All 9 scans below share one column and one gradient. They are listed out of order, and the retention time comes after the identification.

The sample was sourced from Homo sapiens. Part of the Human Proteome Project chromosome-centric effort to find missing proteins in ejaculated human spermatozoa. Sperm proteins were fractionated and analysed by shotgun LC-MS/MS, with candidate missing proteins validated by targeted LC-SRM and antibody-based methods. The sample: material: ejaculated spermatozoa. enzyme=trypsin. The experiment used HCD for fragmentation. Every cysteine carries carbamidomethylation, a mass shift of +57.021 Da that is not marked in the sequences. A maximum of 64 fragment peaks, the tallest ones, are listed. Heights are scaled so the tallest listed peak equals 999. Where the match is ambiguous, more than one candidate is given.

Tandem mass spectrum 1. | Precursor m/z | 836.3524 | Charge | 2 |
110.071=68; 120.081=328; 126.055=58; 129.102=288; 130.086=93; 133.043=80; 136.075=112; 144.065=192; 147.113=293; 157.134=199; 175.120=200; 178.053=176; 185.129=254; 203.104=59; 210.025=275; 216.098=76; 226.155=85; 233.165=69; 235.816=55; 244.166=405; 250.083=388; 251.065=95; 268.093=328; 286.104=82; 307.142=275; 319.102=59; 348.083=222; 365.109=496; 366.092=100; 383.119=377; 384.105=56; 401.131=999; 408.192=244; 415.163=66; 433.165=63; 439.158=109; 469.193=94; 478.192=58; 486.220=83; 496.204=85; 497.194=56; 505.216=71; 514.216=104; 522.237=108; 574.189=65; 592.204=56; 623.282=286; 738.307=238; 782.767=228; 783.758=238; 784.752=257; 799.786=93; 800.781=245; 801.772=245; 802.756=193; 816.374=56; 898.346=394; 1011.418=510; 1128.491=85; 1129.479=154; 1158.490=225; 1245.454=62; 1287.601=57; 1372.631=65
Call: (ac)-ENDLFLCDTNTCK (prob. 99%)
Fragment matches: 147.113 y1 | 307.142 y2 | 408.192 y3 | 522.237 y4 | 623.282 y5 | 738.307 y6 | 898.346 y7 | 1011.418 y8 | 1158.490 y9 | 286.104 b2 | 401.131 b3 | 514.216 b4 | 129.102 y1-H2O | 130.086 y1-NH3 | 505.216 y4-NH3 | 268.093 b2-H2O | 383.119 b3-H2O | 384.105 b3-NH3 | 496.204 b4-H2O | 497.194 b4-NH3 | 144.065 a1 | 486.220 a4 | 216.098 TN internal | 120.081 imm. F | 133.043 imm. C(cam)
RT (min): 40.1

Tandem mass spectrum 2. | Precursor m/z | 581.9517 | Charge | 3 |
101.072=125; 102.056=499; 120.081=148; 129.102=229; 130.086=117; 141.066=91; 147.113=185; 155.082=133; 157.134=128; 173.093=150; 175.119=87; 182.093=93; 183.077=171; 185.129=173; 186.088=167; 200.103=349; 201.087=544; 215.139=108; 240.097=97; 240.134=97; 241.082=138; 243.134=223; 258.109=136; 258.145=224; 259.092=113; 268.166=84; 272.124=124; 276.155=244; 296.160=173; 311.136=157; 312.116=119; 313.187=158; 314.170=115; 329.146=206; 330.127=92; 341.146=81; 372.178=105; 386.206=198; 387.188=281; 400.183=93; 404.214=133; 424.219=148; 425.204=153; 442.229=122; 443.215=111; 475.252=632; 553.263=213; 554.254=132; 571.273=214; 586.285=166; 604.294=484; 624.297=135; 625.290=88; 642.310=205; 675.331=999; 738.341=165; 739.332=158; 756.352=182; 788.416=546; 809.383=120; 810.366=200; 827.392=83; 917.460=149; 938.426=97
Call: QALEEANAELAEAQEK (prob. 99%)
Fragment matches: 147.113 y1 | 276.155 y2 | 404.214 y3 | 475.252 y4 | 604.294 y5 | 675.331 y6 | 788.416 y7 | 917.460 y8 | 200.103 b2 | 313.187 b3 | 442.229 b4 | 571.273 b5 | 642.310 b6 | 756.352 b7 | 827.392 b8 | 129.102 y1-H2O | 130.086 y1-NH3 | 258.145 y2-H2O | 386.206 y3-H2O | 387.188 y3-NH3 | 586.285 y5-H2O | 182.093 b2-H2O | 183.077 b2-NH3 | 296.160 b3-NH3 | 424.219 b4-H2O | 425.204 b4-NH3 | 553.263 b5-H2O | 624.297 b6-H2O | 738.341 b7-H2O | 739.332 b7-NH3 | 809.383 b8-H2O | 810.366 b8-NH3 | 938.426 b9-H2O | 101.072 a1 | 157.134 AL-CO internal | 173.093 EA-CO internal | 185.129 AL internal | 186.088 AN internal | 201.087 EA internal | 215.139 LE-CO internal | 240.097 QE-H2O internal | 241.082 EE-H2O internal | 243.134 LE internal | 258.109 QE internal | 259.092 EE internal | 272.124 AEA internal | 311.136 EAQ-H2O internal | 314.170 ALE internal | 329.146 EAQ internal | 372.178 LEE internal | 400.183 AEAQ internal | 443.215 ALEE internal | 102.056 imm. E
RT (min): 31.2

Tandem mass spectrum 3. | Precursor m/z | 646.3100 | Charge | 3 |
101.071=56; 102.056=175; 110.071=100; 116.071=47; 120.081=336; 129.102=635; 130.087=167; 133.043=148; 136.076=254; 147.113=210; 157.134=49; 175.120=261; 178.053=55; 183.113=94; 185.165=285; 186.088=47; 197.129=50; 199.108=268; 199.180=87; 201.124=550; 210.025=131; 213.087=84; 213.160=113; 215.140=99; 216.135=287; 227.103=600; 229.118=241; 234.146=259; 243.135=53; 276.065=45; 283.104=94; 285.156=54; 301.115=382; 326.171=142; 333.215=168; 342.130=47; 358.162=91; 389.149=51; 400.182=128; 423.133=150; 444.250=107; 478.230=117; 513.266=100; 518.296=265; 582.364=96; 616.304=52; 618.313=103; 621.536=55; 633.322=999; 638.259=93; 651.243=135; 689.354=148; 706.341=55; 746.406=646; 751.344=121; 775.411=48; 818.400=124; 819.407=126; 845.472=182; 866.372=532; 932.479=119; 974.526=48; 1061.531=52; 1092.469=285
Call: SKFDCLDPEVLN(deam)GQVSK (prob. 90%)
Fragment matches: 147.113 y1 | 234.146 y2 | 333.215 y3 | 518.296 y5 | 633.322 y6 | 746.406 y7 | 845.472 y8 | 974.526 y9 | 216.135 b2 | 478.230 b4 | 638.259 b5 | 751.344 b6 | 866.372 b7 | 1092.469 b9 | 129.102 y1-H2O | 130.087 y1-NH3 | 444.250 y4-NH3 | 199.108 b2-NH3 | 185.165 VL-CO internal | 186.088 GQ internal | 201.124 LD-CO internal | 213.087 DP internal | 213.160 VL internal | 227.103 PE internal | 229.118 LD internal | 276.065 DC internal | 285.156 GQV internal | 301.115 N(deam)GQ internal | 326.171 LDP internal | 342.130 DPE internal | 389.149 DCL internal | 400.182 N(deam)GQV internal | 423.133 FDC internal | 101.071 imm. Q | 102.056 imm. E | 120.081 imm. F | 133.043 imm. C(cam)
RT (min): 35.5

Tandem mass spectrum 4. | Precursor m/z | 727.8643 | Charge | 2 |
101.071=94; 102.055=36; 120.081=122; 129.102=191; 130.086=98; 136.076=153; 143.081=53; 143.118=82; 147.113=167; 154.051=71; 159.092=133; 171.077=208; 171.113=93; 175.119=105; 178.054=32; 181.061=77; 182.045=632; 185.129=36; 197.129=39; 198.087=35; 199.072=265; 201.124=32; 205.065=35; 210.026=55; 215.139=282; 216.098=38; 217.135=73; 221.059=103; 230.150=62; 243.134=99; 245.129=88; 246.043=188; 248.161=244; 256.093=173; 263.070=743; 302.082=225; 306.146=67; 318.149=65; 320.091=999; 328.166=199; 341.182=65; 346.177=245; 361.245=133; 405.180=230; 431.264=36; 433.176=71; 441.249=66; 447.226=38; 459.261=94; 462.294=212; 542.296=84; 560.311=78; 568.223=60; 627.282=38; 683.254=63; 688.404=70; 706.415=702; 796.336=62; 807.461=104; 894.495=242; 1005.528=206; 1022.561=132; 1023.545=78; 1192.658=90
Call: DM(ox)GLQSTPFTLTK (prob. 99%)
Fragment matches: 147.113 y1 | 248.161 y2 | 361.245 y3 | 462.294 y4 | 706.415 y6 | 807.461 y7 | 894.495 y8 | 1022.561 y9 | 1192.658 y11 | 263.070 b2 | 320.091 b3 | 433.176 b4 | 129.102 y1-H2O | 130.086 y1-NH3 | 230.150 y2-H2O | 688.404 y6-H2O | 1005.528 y9-NH3 | 199.072 b2-CH4SO | 256.093 b3-CH4SO | 302.082 b3-H2O | 405.180 a4 | 143.118 GL-CO internal | 171.113 GL internal | 197.129 TL-H2O internal | 198.087 QS-H2O internal | 205.065 M(ox)G internal | 215.139 TL internal | 216.098 QS internal | 217.135 PF-CO internal | 245.129 PF internal | 318.149 M(ox)GL internal | 328.166 TPF-H2O internal | 346.177 TPF internal | 447.226 TPFT internal | 459.261 PFTL internal | 560.311 PFTLT internal | 101.071 imm. Q | 120.081 imm. F
RT (min): 38.5

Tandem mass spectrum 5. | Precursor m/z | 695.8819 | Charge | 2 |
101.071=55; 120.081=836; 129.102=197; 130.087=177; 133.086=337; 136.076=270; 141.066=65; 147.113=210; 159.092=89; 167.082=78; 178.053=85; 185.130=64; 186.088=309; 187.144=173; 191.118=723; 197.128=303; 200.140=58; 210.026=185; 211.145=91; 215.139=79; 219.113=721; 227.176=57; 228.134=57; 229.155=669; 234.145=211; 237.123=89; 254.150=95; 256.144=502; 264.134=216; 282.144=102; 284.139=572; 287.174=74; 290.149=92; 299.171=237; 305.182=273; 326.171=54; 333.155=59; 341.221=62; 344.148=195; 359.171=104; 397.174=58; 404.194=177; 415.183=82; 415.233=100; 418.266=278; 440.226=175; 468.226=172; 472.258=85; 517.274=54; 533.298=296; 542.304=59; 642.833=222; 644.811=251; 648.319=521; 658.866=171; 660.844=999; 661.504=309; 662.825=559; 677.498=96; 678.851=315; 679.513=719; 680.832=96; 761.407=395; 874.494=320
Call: AFANILLN(deam)DIASK (prob. 99%)
Fragment matches: 147.113 y1 | 234.145 y2 | 305.182 y3 | 418.266 y4 | 533.298 y5 | 648.319 y6 | 761.407 y7 | 874.494 y8 | 219.113 b2 | 290.149 b3 | 404.194 b4 | 517.274 b5 | 129.102 y1-H2O | 130.087 y1-NH3 | 287.174 y3-H2O | 542.304 y10-H2O++ | 191.118 a2 | 299.171 ANI internal | 333.155 FAN internal | 341.221 NIL internal | 344.148 LN(deam)D internal | 415.183 N(deam)DIA internal | 120.081 imm. F
RT (min): 47.1

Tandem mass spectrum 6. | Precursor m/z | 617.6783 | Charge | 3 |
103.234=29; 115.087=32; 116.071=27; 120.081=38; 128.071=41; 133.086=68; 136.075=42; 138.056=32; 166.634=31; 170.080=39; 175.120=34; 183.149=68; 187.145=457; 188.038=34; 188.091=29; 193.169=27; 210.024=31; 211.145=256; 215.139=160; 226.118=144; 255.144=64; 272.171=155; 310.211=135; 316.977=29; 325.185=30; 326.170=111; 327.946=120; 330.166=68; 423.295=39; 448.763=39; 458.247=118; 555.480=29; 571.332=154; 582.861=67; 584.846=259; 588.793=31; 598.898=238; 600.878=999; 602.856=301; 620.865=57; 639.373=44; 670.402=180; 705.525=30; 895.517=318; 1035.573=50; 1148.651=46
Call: TLDPLVIGM(ox)PQVLWPR (prob. 99%)
Fragment matches: 175.120 y1 | 272.171 y2 | 458.247 y3 | 571.332 y4 | 670.402 y5 | 895.517 y7 | 215.139 b2 | 330.166 b3 | 639.373 b6 | 255.144 y2-NH3 | 1035.573 y9-CH4SO | 1148.651 y10-CH4SO | 187.145 a2 | 310.211 PLV internal | 325.185 PQV internal | 326.170 LDP internal | 423.295 PLVI internal
RT (min): 56.6

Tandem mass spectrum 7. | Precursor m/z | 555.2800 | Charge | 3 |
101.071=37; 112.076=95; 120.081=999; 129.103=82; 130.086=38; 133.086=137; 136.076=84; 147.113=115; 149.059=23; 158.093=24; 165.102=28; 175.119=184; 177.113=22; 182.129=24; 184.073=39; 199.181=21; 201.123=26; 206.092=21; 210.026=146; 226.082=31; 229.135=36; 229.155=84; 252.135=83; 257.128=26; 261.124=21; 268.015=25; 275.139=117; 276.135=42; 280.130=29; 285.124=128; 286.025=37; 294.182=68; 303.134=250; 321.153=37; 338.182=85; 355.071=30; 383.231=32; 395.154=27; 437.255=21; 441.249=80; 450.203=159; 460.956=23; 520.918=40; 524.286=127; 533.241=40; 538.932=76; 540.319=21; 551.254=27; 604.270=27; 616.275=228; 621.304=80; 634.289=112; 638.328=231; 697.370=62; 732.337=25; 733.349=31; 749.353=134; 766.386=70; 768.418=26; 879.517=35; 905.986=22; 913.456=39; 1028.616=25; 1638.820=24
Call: (ac)-PYFTTVFQNSVYR (prob. 90%)
Fragment matches: 175.119 y1 | 338.182 y2 | 437.255 y3 | 524.286 y4 | 638.328 y5 | 766.386 y6 | 913.456 y7 | 303.134 b2 | 450.203 b3 | 551.254 b4 | 158.093 y1-NH3 | 321.153 y2-NH3 | 621.304 y5-NH3 | 749.353 y6-NH3 | 285.124 b2-H2O | 533.241 b4-H2O | 634.289 b5-H2O | 733.349 b6-H2O | 112.076 a1 | 275.139 a2 | 201.123 TV internal | 276.135 FQ internal | 101.071 imm. Q | 120.081 imm. F | 136.076 imm. Y
RT (min): 50.8

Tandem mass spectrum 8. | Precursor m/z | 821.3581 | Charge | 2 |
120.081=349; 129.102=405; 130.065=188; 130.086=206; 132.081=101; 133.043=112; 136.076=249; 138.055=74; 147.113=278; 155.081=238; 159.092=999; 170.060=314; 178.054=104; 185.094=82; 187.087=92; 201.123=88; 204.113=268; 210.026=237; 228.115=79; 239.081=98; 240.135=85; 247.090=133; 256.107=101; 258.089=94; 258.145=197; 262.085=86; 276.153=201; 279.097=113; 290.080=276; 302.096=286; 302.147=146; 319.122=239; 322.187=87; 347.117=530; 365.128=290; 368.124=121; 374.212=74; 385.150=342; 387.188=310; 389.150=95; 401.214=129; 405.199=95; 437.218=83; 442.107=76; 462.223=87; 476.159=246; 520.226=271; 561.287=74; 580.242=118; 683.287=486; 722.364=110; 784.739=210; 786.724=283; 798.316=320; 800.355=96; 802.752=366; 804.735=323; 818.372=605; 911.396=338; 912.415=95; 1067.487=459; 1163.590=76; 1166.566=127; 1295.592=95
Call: WCEVGVLDYDEEK (prob. 99%)
Fragment matches: 147.113 y1 | 276.153 y2 | 405.199 y3 | 520.226 y4 | 683.287 y5 | 798.316 y6 | 911.396 y7 | 1067.487 y9 | 1166.566 y10 | 1295.592 y11 | 347.117 b2 | 476.159 b3 | 129.102 y1-H2O | 130.086 y1-NH3 | 258.145 y2-H2O | 387.188 y3-H2O | 319.122 a2 | 262.085 CE-CO internal | 279.097 DY internal | 290.080 CE internal | 389.150 CEV internal | 133.043 imm. C(cam) | 136.076 imm. Y | 159.092 imm. W
RT (min): 40.6

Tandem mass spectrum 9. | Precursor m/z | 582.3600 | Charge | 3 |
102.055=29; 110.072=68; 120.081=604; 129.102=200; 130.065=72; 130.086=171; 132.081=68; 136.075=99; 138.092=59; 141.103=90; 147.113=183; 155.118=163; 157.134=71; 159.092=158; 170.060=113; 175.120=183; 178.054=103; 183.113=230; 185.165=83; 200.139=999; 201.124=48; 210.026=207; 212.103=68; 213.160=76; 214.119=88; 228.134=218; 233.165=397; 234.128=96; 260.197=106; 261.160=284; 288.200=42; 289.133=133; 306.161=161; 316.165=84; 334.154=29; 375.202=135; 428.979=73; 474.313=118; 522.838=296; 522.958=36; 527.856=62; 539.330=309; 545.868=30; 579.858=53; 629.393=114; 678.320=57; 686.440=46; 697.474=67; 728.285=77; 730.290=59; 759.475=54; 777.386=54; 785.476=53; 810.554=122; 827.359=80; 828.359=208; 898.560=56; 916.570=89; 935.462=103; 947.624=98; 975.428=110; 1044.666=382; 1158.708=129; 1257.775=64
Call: NLFIVNPHLRPALLK (prob. 99%)
Fragment matches: 147.113 y1 | 260.197 y2 | 697.474 y6 | 810.554 y7 | 947.624 y8 | 474.313 y8++ | 1044.666 y9 | 522.838 y9++ | 1158.708 y10 | 579.858 y10++ | 1257.775 y11 | 629.393 y11++ | 759.475 y13++ | 228.134 b2 | 375.202 b3 | 129.102 y1-H2O | 130.086 y1-NH3 | 200.139 a2 | 185.165 IV-CO internal | 212.103 NP internal | 213.160 IV internal | 214.119 VN internal | 233.165 LF-CO internal | 261.160 LF internal | 110.072 imm. H | 120.081 imm. F
RT (min): 41.0